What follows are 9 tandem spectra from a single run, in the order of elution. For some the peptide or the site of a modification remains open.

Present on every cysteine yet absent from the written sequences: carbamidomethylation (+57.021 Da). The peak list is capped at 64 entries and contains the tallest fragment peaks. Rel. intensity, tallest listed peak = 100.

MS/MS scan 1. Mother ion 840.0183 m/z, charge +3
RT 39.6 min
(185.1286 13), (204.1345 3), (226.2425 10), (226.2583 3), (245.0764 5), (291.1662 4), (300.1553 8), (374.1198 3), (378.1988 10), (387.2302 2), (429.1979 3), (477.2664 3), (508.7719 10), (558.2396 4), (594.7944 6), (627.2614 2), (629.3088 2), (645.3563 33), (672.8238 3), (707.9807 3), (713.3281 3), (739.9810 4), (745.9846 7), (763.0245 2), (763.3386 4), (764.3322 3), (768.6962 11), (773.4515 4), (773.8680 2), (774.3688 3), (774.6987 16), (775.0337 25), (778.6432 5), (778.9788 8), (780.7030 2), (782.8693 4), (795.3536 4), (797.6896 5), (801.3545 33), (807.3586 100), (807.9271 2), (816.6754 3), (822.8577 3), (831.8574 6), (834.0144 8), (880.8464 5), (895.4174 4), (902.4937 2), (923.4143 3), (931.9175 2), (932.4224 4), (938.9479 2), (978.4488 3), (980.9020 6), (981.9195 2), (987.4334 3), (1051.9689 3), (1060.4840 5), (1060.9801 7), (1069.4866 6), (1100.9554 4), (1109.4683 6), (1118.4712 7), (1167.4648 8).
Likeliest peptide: AIDEESLHT(+79.97)SS(+79.97)GDNEKPAVSSGK (prob. 70%) / AIDEESLHTS(+79.97)S(+79.97)GDNEKPAVSSGK (prob. 15%) / AIDEESLHT(+79.97)S(+79.97)SGDNEKPAVSSGK (prob. 10%)
Positional isomers that this scan does not fully resolve.
Neutral mass: 2517.033 Da
Ion assignments (top candidate): 185.13 -> b2, 204.13 -> y2, 245.08 -> int DE, 291.17 -> y3, 300.16 -> b3, 374.12 -> int DEE, 378.20 -> y4, 387.23 -> y8++, 429.20 -> b4, 477.27 -> y5, 508.77 -> y10++, 558.24 -> b5, 594.79 -> y12++, 627.26 -> b6-H2O, 629.31 -> y13-H3PO4++, 645.36 -> y7, 672.82 -> y14-H3PO4++, 773.45 -> y8, 778.64 -> y21+++, 778.98 -> y21+++ 13C, 807.36 -> prec-H3PO4+++, 831.86 -> y16-H3PO4++, 834.01 -> prec-H2O+++, 880.85 -> y16++, 895.42 -> b8, 902.49 -> y9, 931.92 -> y18-H3PO4++, 932.42 -> y18-H3PO4++ 13C, 978.45 -> b9-H3PO4, 980.90 -> y18++, 1118.47 -> y21-H3PO4++, 1167.46 -> y21++

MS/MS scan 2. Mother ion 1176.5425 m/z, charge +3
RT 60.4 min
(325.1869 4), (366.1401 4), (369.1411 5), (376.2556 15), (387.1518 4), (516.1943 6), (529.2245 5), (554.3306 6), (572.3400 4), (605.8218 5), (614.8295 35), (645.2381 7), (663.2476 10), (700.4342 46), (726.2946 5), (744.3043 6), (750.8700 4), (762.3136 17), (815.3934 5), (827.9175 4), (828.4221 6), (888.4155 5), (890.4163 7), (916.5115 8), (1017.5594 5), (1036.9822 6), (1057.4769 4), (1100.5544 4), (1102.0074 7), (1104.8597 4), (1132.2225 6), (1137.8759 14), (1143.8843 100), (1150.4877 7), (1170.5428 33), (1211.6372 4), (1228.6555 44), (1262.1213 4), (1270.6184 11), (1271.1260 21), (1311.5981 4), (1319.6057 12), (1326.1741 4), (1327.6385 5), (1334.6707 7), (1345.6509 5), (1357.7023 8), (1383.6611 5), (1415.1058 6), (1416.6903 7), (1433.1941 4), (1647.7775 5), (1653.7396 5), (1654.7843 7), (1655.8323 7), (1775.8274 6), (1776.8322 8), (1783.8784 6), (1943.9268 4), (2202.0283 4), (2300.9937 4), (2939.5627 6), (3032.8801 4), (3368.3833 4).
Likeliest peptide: ESSTEEVKPSASIATEEVS(+79.97)EEPNTSEPQVTKK (prob. 90%)
PTMs: phosphorylation on S19 | Cleavages seen: 13 of 31 | Neutral mass: 3526.606 Da
Ion assignments: 325.19 -> int PQV, 376.26 -> y3, 387.15 -> b4-H2O, 516.19 -> b5-H2O, 529.22 -> int PNTSE, 554.33 -> int PQVTK, 605.82 -> y11-H2O++, 614.83 -> y11++, 645.24 -> b6-H2O, 663.25 -> b6, 700.43 -> y6, 744.30 -> b7-H2O, 762.31 -> b7, 827.92 -> y15-H3PO4++, 828.42 -> y15-H3PO4++ 13C, 888.42 -> b17++, 890.42 -> b8, 916.51 -> y8, 1017.56 -> y9, 1036.98 -> b20-H3PO4++, 1057.48 -> b10-NH3, 1143.88 -> prec-H3PO4+++, 1150.49 -> b21++, 1170.54 -> prec-H2O+++, 1211.64 -> y11-NH3, 1228.66 -> y11, 1270.62 -> y24-H3PO4++, 1271.13 -> y24-H3PO4++ 13C, 1319.61 -> y24++, 1327.64 -> b13-H2O, 1334.67 -> y25-H3PO4++, 1345.65 -> b13, 1357.70 -> y12, 1383.66 -> y25++, 1416.69 -> b14, 1433.19 -> y26++, 1647.78 -> y30-NH3++, 1653.74 -> y14, 1775.83 -> b17, 1776.83 -> b17 13C, 1783.88 -> y16-H3PO4, 1943.93 -> b19-H3PO4

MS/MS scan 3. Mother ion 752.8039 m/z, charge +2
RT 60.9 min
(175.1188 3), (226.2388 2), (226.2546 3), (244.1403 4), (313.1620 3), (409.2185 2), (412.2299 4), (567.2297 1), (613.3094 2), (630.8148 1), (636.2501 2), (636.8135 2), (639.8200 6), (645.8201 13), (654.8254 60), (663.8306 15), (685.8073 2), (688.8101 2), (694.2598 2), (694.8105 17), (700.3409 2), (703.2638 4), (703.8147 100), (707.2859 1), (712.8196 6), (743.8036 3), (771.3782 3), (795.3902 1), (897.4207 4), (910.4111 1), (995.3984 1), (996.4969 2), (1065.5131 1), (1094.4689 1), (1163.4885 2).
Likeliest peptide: RSS(+79.97)VGS(+79.97)ASGFSFR (prob. 98%)
PTMs: phosphorylation on S3 and phosphorylation on S6 | Cleavages seen: 9 of 12 | Neutral mass: 1503.593 Da
Ion assignments: 175.12 -> y1, 244.14 -> b2, 313.16 -> b3-H3PO4, 409.22 -> y3, 412.23 -> b4-H3PO4, 567.23 -> b5, 613.31 -> y5, 636.25 -> b6-H3PO4, 700.34 -> y6, 703.81 -> prec-H3PO4++, 707.29 -> b7-H3PO4, 743.80 -> prec-H2O++, 771.38 -> y7, 897.42 -> y9-H3PO4, 995.40 -> y9, 996.50 -> y10-H3PO4, 1094.47 -> y10, 1163.49 -> y11-H3PO4

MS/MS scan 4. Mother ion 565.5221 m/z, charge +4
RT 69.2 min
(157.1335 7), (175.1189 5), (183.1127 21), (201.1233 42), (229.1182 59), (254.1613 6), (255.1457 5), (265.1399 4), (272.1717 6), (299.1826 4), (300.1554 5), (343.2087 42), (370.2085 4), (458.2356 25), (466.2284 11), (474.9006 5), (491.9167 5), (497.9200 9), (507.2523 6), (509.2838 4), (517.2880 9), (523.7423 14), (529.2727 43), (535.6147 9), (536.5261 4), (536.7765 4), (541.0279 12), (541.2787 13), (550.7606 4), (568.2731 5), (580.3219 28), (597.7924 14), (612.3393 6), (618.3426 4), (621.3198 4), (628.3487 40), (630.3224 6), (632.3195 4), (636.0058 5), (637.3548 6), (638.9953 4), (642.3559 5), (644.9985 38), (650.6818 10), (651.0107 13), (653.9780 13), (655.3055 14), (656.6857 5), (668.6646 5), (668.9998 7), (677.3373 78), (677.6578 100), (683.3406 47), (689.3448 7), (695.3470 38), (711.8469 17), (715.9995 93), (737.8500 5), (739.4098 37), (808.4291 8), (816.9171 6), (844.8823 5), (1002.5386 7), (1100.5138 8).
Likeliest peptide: LDAARPTT(+79.97)PRPPS(+79.97)PLADAPR (prob. 85%) / LDAARPT(+79.97)TPRPPS(+79.97)PLADAPR (prob. 10%)
Positional isomers that this scan does not fully resolve.
PTMs: phosphorylation on T8 and phosphorylation on S13 | Cleavages seen: 12 of 19 | Neutral mass: 2258.059 Da
Ion assignments (top candidate): 175.12 -> y1, 201.12 -> a2, 229.12 -> b2, 254.16 -> y2-H2O, 255.15 -> y2-NH3, 265.14 -> y5++, 272.17 -> y2, 299.18 -> int AAR, 300.16 -> b3, 343.21 -> y3, 370.21 -> y7++, 458.24 -> y4, 509.28 -> b5-H2O, 529.27 -> y5, 541.03 -> prec-H3PO4++++, 541.28 -> prec-H3PO4++++ 13C, 550.76 -> y10++, 628.35 -> b12-H3PO4++, 642.36 -> y6, 653.98 -> y17+++, 677.34 -> b12++, 677.66 -> y18+++, 711.85 -> b13-H3PO4++, 716.00 -> y19+++, 739.41 -> y7, 808.43 -> b8-H3PO4, 816.92 -> b15-H3PO4++, 1002.54 -> y10-H3PO4, 1100.51 -> y10

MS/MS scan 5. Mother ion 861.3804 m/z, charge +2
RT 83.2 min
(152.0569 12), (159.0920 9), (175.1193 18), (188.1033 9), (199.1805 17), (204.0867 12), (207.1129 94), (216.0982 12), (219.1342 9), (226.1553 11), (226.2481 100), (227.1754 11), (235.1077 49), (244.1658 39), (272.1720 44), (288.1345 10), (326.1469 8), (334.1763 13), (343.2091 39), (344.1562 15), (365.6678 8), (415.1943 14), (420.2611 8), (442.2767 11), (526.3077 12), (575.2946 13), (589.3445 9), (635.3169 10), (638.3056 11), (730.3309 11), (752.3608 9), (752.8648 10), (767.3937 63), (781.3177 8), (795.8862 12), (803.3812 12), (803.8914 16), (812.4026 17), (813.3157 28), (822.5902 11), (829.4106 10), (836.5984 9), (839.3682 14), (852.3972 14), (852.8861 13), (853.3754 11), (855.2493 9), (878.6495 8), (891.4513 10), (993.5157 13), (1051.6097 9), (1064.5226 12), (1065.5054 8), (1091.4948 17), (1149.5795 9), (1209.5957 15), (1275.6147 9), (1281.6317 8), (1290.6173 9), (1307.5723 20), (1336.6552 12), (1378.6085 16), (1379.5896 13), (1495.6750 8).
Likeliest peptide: NTQASESFTS(+79.97)FVAPR (prob. 35%) / NTQASES(+79.97)FTSFVAPR (prob. 30%) / NTQASESFT(+79.97)SFVAPR (prob. 30%)
Positional isomers that this scan does not fully resolve.
Neutral mass: 1720.746 Da
Ion assignments (top candidate): 175.12 -> y1, 188.10 -> a2, 216.10 -> b2, 272.17 -> y2, 326.15 -> b3-H2O, 343.21 -> y3, 344.16 -> b3, 415.19 -> b4, 442.28 -> y4, 589.34 -> y5, 993.52 -> y9-H3PO4, 1091.49 -> y9, 1209.60 -> y11-H3PO4, 1307.57 -> y11, 1378.61 -> y12

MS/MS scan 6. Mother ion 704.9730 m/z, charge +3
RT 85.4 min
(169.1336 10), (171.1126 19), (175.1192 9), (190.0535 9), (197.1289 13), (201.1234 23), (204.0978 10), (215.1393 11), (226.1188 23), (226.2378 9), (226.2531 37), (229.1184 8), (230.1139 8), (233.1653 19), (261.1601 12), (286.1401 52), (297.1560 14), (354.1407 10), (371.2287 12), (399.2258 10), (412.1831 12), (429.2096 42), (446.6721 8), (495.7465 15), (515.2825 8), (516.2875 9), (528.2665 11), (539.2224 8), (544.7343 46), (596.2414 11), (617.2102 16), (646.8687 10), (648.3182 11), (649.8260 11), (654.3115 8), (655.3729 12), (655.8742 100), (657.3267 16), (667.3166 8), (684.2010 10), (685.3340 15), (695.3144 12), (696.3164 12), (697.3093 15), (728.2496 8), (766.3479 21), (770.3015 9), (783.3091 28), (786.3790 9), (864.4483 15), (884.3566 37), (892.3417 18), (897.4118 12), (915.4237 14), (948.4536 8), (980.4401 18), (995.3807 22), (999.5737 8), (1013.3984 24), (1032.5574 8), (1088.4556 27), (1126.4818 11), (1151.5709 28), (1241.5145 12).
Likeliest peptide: (-17.03)-QQNQGGVAMGAPVFQGGM(+15.99)T(+79.97)R (prob. 90%)
PTMs: cyclisation to pyroglutamate on the N-terminus, oxidation on M18 and phosphorylation on T19 | Cleavages seen: 9 of 19 | Neutral mass: 2111.897 Da
Ion assignments: 175.12 -> y1, 354.14 -> b3, 446.67 -> y7++, 495.75 -> y9-H3PO4++, 539.22 -> b5, 544.73 -> y9++, 596.24 -> b6, 617.21 -> y5, 667.32 -> a7, 695.31 -> b7, 728.25 -> y6-NH3, 766.35 -> b8, 892.34 -> y7, 1088.46 -> y9

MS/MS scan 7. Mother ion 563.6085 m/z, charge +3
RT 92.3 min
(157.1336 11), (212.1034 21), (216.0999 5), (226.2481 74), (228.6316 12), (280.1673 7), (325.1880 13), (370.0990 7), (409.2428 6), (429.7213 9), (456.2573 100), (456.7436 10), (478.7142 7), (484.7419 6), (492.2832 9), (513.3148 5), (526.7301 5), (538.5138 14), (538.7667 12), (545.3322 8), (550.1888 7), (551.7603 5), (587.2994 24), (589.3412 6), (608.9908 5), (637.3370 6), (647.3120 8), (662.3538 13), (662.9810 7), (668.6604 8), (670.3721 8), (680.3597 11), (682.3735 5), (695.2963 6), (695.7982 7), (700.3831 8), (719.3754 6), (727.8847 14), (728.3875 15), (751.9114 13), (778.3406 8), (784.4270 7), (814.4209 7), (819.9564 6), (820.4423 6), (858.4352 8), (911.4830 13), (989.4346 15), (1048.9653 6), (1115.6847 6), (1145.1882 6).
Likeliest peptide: STT(+79.97)PTPIPNLMPPSR (prob. 30%) / S(+79.97)TTPTPIPNLMPPSR (prob. 30%) / STTPT(+79.97)PIPNLMPPSR (prob. 20%) / ST(+79.97)TPTPIPNLMPPSR (prob. 10%)
Positional isomers that this scan does not fully resolve.
Neutral mass: 1687.804 Da
Ion assignments (top candidate): 228.63 -> y4++, 325.19 -> int IPN, 370.10 -> b3, 409.24 -> int PTPI, 456.26 -> y4, 550.19 -> b5-H2O, 587.30 -> y5, 680.36 -> b7-H3PO4, 682.37 -> y6-H2O, 700.38 -> y6, 778.34 -> b7, 814.42 -> y7, 911.48 -> y8, 989.43 -> b9

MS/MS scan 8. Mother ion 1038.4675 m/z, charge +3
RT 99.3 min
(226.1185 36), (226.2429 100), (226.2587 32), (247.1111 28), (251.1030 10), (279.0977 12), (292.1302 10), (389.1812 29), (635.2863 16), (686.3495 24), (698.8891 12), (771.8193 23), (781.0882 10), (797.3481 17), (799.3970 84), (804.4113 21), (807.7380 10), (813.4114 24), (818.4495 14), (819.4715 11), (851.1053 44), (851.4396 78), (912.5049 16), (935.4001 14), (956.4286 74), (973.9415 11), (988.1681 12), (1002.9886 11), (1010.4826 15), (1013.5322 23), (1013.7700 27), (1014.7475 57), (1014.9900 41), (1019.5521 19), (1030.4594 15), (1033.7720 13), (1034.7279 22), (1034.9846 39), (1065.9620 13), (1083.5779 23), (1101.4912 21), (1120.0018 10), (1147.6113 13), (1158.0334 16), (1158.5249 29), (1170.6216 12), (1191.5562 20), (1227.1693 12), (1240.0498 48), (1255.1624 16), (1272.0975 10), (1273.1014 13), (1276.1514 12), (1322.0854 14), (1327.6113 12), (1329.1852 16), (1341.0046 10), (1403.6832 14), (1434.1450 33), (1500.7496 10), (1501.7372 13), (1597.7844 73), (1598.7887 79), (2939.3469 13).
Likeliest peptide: VM(+15.99)PQYPGSPLASPVMPSS(+79.97)PVGGM(+15.99)MSHFGR (prob. 35%) / VM(+15.99)PQYPGSPLASPVMPS(+79.97)SPVGGM(+15.99)MSHFGR (prob. 20%) / VM(+15.99)PQYPGSPLASPVMPSSPVGGM(+15.99)MS(+79.97)HFGR (prob. 5%)
Positional isomers that this scan does not fully resolve.
Neutral mass: 3112.381 Da
Ion assignments (top candidate): 247.11 -> b2, 635.29 -> b5, 771.82 -> y14++, 935.40 -> y17++, 956.43 -> b9-NH3, 1191.56 -> y11, 1240.05 -> y24++, 1434.15 -> y27++

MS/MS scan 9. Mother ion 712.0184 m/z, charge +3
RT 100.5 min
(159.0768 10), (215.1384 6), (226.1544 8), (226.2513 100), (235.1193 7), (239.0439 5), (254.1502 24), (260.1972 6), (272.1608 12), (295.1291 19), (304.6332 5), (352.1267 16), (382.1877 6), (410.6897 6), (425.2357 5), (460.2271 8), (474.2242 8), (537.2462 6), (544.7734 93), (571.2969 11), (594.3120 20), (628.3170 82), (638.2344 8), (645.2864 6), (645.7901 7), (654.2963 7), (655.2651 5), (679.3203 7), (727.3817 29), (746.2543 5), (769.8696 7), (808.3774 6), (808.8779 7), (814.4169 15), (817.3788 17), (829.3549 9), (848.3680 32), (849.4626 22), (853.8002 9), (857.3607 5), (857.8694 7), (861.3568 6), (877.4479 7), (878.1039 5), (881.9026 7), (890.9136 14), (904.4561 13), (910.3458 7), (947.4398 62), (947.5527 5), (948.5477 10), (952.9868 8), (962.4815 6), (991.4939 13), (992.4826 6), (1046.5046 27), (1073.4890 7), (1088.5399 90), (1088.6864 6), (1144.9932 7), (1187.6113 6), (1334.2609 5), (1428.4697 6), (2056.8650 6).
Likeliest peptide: IHYS(+79.97)GPLVVPSGNMDQVLK (prob. 85%) / IHY(+79.97)SGPLVVPSGNMDQVLK (prob. 5%)
Positional isomers that this scan does not fully resolve.
PTMs: phosphorylation on S4 | Cleavages seen: 7 of 18 | Neutral mass: 2133.033 Da
Ion assignments (top candidate): 260.20 -> y2, 425.24 -> b8-H3PO4++, 474.22 -> b8++, 544.77 -> y10++, 594.31 -> y11++, 638.23 -> b5, 848.37 -> b7, 849.46 -> b8-H3PO4, 904.46 -> y8, 947.44 -> b8, 991.49 -> y9, 1046.50 -> b9, 1088.54 -> y10, 1187.61 -> y11

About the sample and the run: organism=Arabidopsis thaliana. Phosphopeptides enriched by HAMMOC (hydroxy acid-modified metal oxide chromatography); label-free quantification by data-dependent acquisition on a Q Exactive. Sample details: strain: Col-0; genotype: wild type; material: root; treatment: abscisic acid (ABA); dose: 50 µM; time: 0 min; extract: phosphopeptide enrichment (HAMMOC). Protease used: trypsin. Instrument used: Q Exactive. Fragmentation used: HCD.